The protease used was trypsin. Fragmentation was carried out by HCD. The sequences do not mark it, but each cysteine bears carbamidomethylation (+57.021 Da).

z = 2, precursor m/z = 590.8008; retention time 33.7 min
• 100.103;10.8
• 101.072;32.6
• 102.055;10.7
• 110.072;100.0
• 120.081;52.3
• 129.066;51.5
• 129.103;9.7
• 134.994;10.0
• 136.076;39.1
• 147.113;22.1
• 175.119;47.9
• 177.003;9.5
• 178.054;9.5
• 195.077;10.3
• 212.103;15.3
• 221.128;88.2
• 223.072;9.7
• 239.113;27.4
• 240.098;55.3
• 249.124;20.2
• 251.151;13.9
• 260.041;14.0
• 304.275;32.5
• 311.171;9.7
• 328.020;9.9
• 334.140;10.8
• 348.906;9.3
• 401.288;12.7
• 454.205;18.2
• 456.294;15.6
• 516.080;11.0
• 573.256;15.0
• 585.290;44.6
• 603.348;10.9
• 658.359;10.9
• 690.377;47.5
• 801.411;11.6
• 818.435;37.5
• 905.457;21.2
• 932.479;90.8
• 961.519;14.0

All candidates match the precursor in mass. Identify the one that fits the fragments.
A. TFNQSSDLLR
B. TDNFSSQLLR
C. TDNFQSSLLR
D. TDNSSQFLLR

TFNQSSDLLR (A). b and y ions that find a matching peak: 7 for A, 2 for B, 2 for C and 2 for D.

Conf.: near certain, 99%
Peak assignments:
ion	m/z
imm(Q)	101.072
imm(F)	120.081
y1	175.119
a2	221.128
b2	249.124
y3	401.288
y5	603.348
y6	690.377
y7-NH3	801.411
y7	818.435
y8	932.479